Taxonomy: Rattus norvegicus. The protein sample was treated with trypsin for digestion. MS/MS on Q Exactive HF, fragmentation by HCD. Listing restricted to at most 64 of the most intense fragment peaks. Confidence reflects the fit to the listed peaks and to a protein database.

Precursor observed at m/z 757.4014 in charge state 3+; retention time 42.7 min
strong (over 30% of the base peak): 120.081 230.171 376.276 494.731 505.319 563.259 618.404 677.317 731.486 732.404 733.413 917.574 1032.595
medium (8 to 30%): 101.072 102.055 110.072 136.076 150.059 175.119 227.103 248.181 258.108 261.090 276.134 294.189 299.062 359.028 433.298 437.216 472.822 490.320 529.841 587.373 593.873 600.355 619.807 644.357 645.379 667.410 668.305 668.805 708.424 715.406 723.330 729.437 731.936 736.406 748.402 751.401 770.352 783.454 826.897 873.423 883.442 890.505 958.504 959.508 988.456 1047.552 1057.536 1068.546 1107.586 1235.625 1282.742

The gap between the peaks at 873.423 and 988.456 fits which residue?
The distance between the peaks is 115.033, which fits the residue mass of aspartate (D), 115.027.

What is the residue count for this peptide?
The peptide is 14 residues long.

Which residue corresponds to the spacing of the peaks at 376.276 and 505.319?
The match is glutamate (E): gap 129.043, residue mass 129.043.

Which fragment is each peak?
101.072 imm(Q), 102.055 imm(E), 110.072 imm(H), 230.171 intact tag, 376.276 y1+, 437.216 b5++, 494.731 b6++, 505.319 y2+, 563.259 b7++, 618.404 y3+, 619.807 b8++, 668.305 b9-H2O++, 668.805 b9-NH3++, 677.317 b9++, 731.486 y4+, 751.401 precursor-H2O+++, 770.352 b10++, 826.897 b11++, 873.423 b5+, 883.442 b12++, 917.574 y5+, 988.456 b6+, 1032.595 y6+, 1282.742 y8+

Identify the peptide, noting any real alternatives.
* (+229.16)-ERDQDDHIDWLLEK(+229.16)	0.99

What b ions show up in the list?
b5, b6, b7, b8, b9, b10, b11 and b12.

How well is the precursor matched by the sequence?
Computed m/z 757.3988, giving +3.5 ppm error.